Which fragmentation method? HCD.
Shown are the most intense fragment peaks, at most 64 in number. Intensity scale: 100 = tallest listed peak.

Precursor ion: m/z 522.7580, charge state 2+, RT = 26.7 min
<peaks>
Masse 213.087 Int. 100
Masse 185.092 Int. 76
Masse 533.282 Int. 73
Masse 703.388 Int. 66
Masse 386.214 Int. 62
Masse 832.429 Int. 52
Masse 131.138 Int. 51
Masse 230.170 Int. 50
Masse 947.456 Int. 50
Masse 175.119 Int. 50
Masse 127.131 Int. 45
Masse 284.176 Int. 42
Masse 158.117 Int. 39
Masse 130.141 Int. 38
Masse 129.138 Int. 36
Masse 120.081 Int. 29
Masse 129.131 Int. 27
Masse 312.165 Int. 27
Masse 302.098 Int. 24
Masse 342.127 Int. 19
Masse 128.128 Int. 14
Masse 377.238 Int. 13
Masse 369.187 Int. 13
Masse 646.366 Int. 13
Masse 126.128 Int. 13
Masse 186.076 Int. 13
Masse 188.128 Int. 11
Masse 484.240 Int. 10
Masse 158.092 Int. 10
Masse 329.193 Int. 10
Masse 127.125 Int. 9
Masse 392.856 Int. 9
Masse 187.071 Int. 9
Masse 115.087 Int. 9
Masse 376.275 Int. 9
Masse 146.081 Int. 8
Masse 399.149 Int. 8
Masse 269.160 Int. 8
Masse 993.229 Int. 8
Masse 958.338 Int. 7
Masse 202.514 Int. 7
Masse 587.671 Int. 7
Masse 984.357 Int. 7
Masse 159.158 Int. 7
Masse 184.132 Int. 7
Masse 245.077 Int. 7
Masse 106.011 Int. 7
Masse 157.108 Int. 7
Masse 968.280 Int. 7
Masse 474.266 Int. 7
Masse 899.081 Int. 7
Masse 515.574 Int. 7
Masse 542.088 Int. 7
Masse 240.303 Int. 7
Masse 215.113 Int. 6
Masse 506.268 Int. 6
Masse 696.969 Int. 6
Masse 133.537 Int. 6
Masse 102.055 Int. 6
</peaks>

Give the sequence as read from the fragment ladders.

The neutral mass of the precursor (m/z 522.7580, 2+) is 1043.501 Da.

y ions in order from the C-terminus, measured from water plus a proton (19.018):
y1 175.119: +156.101 = R
y3 329.193: +154.074 = a mass that would fit G + P
y4 386.214: +57.021 = G
y5 533.282: +147.068 = F
y6 646.366: +113.084 = L/I
y7 703.388: +57.022 = G
y8 832.429: +129.041 = E
y9 947.456: +115.027 = D
Mass difference, last y ion to MH+: 97.05 = P

With a proton (1.007) as the starting point, the b ladder from the N-terminus reads:
b2 213.087: +212.080 = a mass that would fit D + P
b3 342.127: +129.040 = E
b4 399.149: +57.022 = G

Combined: PDEGLFG{154.074}R. These steps give only the mass of each gap. Read L as L or I.

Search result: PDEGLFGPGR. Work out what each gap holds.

PG accounts for the 154.074 gap (calc. 154.074).
Whole peptide: calculated 1043.504 Da, measured 1043.501.

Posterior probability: 99%
Identified fragments: Imm-E = 102.055, Imm-F = 120.081, y(1)-H2O = 157.108, y(1)-NH3 = 158.092, y(1) = 175.119, a(2) = 185.092, internal-EG = 187.071, b(2) = 213.087, y(2)-NH3 = 215.113, internal-DE = 245.077, internal-DEG = 302.098, y(3)-NH3 = 312.165, y(3) = 329.193, b(3) = 342.127, y(4)-NH3 = 369.187, y(4) = 386.214, b(4) = 399.149, y(5) = 533.282, y(6) = 646.366, y(7) = 703.388, y(8) = 832.429, y(9) = 947.456